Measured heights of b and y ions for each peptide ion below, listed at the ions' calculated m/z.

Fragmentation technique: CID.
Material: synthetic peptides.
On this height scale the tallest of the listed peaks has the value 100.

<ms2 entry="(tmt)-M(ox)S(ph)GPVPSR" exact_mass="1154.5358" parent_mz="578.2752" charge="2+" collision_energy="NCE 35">
<mz>175.119 262.151 278.166 359.204 377.206 390.176 458.272 544.204 555.325 601.225 612.346 698.278 779.345 797.347 981.431</mz>
<h>11 3 1 67 13 4 7 28 31 3 100 3 13 56 7</h>
<assignment>"y1" "y2" "y5(2+)" "y3" "b1" "y7(2+)" "y4" "b2" "y5" "b3" "y6" "b4" "y7" "b5" "b7"</assignment>
</ms2>

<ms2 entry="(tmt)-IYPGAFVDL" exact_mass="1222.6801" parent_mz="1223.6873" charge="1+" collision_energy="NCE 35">
<mz>343.254 506.318 603.370 660.392 718.377 731.429 878.497 881.440 977.566 1092.593</mz>
<h>2 28 1 5 26 17 30 36 35 100</h>
<assignment>"b1" "b2" "b3" "b4" "y7" "b5" "b6" "y8" "b7" "b8"</assignment>
</ms2>

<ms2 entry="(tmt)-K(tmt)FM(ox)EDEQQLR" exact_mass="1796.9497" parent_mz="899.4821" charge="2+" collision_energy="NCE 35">
<mz>288.203 416.262 544.320 563.304 587.428 673.363 691.855 734.497 755.884 788.390 881.532 917.432 1010.575 1064.468 1125.601 1211.536 1254.644 1382.703 1510.761 1623.845</mz>
<h>2 3 19 2 19 100 1 8 5 26 25 3 8 4 53 9 9 3 1 8</h>
<assignment>"y2" "y3" "y4" "b5(2+)" "b1" "y5" "b7(2+)" "b2" "b8(2+)" "y6" "b3" "y7" "b4" "y8" "b5" "y9" "b6" "b7" "b8" "b9"</assignment>
</ms2>

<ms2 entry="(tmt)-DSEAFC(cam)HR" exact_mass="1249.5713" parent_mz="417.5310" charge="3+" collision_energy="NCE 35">
<mz>156.593 175.119 236.608 310.142 312.178 345.197 345.661 410.182 432.229 453.698 472.209 538.737 561.272 619.277 632.309 690.314 779.377 939.408</mz>
<h>4 13 14 53 32 13 82 1 11 16 100 8 83 46 89 12 14 4</h>
<assignment>"y2(2+)" "y1" "y3(2+)" "y4(2+)" "y2" "b1" "y5(2+)" "y6(2+)" "b2" "y7(2+)" "y3" "b7(2+)" "b3" "y4" "b4" "y5" "b5" "b6"</assignment>
</ms2>

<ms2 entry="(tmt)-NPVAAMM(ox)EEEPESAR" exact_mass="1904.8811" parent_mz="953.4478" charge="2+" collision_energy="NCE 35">
<mz>333.188 344.213 441.266 462.231 473.709 540.334 547.227 559.283 611.371 612.747 648.266 682.409 683.784 688.326 733.319 781.845 813.449 817.369 946.411 960.484 1089.527 1093.447 1218.570 1224.487 1295.524 1347.612 1366.561 1444.665 1465.630 1562.682 1573.708 1660.740 1731.777</mz>
<h>17 60 11 2 16 41 5 100 55 13 2 47 17 58 4 28 39 42 3 7 17 22 33 21 36 49 26 3 3 71 10 7 9</h>
<assignment>"y3" "b1" "b2" "y4" "y8(2+)" "b3" "y9(2+)" "y5" "b4" "y10(2+)" "y11(2+)" "b5" "y12(2+)" "y6" "y13(2+)" "y14(2+)" "b6" "y7" "y8" "b7" "b8" "y9" "b9" "y10" "y11" "b10" "y12" "b11" "y13" "y14" "b12" "b13" "b14"</assignment>
</ms2>

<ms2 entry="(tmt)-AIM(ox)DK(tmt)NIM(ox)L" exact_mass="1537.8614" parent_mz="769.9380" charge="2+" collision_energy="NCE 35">
<mz>279.137 301.207 414.291 506.264 517.309 561.327 574.331 619.838 630.873 676.354 704.391 863.522 978.549 1033.612 1125.585 1147.655 1238.669 1260.739</mz>
<h>2 15 17 3 8 6 17 3 100 79 100 82 8 4 9 5 7 4</h>
<assignment>"y2" "b1" "b2" "y4" "b5(2+)" "b3" "b6(2+)" "y8(2+)" "b7(2+)" "b4" "b8(2+)" "y5" "y6" "b5" "y7" "b6" "y8" "b7"</assignment>
</ms2>

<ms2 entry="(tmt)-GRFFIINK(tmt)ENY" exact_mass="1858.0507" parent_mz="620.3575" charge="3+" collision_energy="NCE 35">
<mz>182.081 222.150 296.124 369.218 425.167 443.293 482.303 505.279 539.324 561.821 590.361 717.953 737.430 782.425 839.496 850.514 896.468 963.598 1009.552 1122.636</mz>
<h>5 14 14 14 27 5 32 5 50 18 9 23 9 77 32 100 68 14 32 5</h>
<assignment>"y1" "b2(2+)" "y2" "b4(2+)" "y3" "b2" "b6(2+)" "y6(2+)" "b7(2+)" "y7(2+)" "b3" "b8(2+)" "b4" "y4" "b10(2+)" "b5" "y5" "b6" "y6" "y7"</assignment>
</ms2>

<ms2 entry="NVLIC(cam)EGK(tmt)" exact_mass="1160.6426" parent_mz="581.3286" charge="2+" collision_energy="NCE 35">
<mz>214.119 327.203 361.689 376.276 418.231 433.297 440.287 474.773 524.307 562.340 600.317 722.370 729.360 786.381 835.455 948.539</mz>
<h>9 55 10 28 6 41 43 43 6 30 10 100 22 11 45 25</h>
<assignment>"b2" "b3" "y4(2+)" "y1" "y5(2+)" "y2" "b4" "y6(2+)" "y7(2+)" "y3" "b5" "y4" "b6" "b7" "y5" "y6"</assignment>
</ms2>

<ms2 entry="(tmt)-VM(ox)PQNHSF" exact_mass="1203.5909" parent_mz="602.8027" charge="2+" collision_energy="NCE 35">
<mz>253.118 329.239 390.177 438.687 476.274 504.220 520.263 573.327 701.385 729.331 815.428 876.367 952.487</mz>
<h>4 3 7 7 65 5 100 4 10 9 23 3 6</h>
<assignment>"y2" "b1" "y3" "y7(2+)" "b2" "y4" "b7(2+)" "b3" "b4" "y6" "b5" "y7" "b6"</assignment>
</ms2>

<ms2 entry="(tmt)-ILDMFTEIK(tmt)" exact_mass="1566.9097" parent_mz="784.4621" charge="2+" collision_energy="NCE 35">
<mz>343.254 376.276 456.338 489.360 499.283 571.365 618.402 702.406 719.450 849.474 866.518 950.522 997.559 1079.564 1112.586 1192.649 1225.670</mz>
<h>23 23 14 29 3 100 11 21 22 15 20 9 90 27 24 18 30</h>
<assignment>"b1" "y1" "b2" "y2" "y6(2+)" "b3" "y3" "b4" "y4" "b5" "y5" "b6" "y6" "b7" "y7" "b8" "y8"</assignment>
</ms2>